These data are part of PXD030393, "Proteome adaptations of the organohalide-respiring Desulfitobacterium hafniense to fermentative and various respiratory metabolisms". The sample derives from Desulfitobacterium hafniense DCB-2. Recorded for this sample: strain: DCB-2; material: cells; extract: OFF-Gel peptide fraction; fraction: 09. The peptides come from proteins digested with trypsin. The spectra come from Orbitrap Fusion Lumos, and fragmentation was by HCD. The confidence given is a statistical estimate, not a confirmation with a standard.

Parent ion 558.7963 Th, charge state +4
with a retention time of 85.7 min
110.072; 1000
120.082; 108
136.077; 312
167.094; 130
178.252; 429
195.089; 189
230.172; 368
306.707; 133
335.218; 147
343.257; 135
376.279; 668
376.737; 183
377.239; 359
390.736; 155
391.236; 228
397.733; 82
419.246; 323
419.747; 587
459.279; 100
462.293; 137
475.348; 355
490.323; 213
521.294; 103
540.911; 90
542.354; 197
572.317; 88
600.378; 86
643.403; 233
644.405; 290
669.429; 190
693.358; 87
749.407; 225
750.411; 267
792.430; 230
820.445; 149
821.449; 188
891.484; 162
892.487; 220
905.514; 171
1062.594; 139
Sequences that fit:
* [TMT6plex]-NWYVIHTYSGYENK[TMT6plex], probability 0.90
Modifications: a TMT 6/10/11-plex tag on the N-terminus and a TMT 6/10/11-plex tag on K14; Formula: C99[13C]8H152N22[15N]2O28; Monoisotopic mass: 2231.1417 Da; Protein: Transcription termination/antitermination protein NusG (nusG, B8G1U9); Taxon: Desulfitobacterium hafniense; Neutral mass: 2231.156 Da; Order taken from the database: N1-Y3, H6-T7, Y8-E12
Marked peaks:
110.072; 1000 <Imm-H>
120.082; 108 <none>
136.077; 312 <Imm-Y>
167.094; 130 <none>
178.252; 429 <none>
195.089; 189 <none>
230.172; 368 <whole tag>
306.707; 133 <none>
335.218; 147 <none>
343.257; 135 <none>
376.279; 668 <y1>
376.737; 183 <none>
377.239; 359 <none>
390.736; 155 <none>
391.236; 228 <none>
397.733; 82 <none>
419.246; 323 <none>
419.747; 587 <none>
459.279; 100 <none>
462.293; 137 <none>
475.348; 355 <none>
490.323; 213 <y2>
521.294; 103 <none>
540.911; 90 <none>
542.354; 197 <none>
572.317; 88 <b7 2+>
600.378; 86 <none>
643.403; 233 <none>
644.405; 290 <none>
669.429; 190 <none>
693.358; 87 <b3>
749.407; 225 <none>
750.411; 267 <none>
792.430; 230 <b4>
820.445; 149 <none>
821.449; 188 <y5-H2O>
891.484; 162 <none>
892.487; 220 <none>
905.514; 171 <b5>
1062.594; 139 <none>